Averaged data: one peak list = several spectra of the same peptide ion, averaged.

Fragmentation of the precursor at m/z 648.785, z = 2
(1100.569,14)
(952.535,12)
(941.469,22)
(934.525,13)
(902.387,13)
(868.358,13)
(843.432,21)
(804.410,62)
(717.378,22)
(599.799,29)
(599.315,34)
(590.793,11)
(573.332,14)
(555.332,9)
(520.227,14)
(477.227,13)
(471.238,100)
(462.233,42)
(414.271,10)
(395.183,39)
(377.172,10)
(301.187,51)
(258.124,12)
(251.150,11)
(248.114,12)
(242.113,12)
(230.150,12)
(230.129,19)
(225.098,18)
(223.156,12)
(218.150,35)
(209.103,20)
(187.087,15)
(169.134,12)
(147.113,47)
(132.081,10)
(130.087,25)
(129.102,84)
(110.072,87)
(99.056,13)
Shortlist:
1) AWHSSSET[+79.9663]IAK	fair
2) AWHSSS[+79.9663]ETIAK	speculative
3) AWHSS[+79.9663]SETIAK	speculative
The doubt is over which residue is modified.
Peak annotations for the first candidate:
  147.113 y1
  218.150 y2
  902.387 y8
  520.227 y9 2+
  258.124 b2
  395.183 b3
  129.102 y1-H2O
  130.087 y1-NH3
  414.271 y4-H3PO4
  717.378 y7-H3PO4
  804.410 y8-H3PO4
  941.469 y9-H3PO4
  471.238 y9-H3PO4 2+
  377.172 b3-H2O
  868.358 b8-H3PO4
  230.129 a2
  599.799 parent-H3PO4 2+
  225.098 int(HS)
  110.072 immonium H

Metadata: The sample material stems from Escherichia coli. Fragmentation | HCD.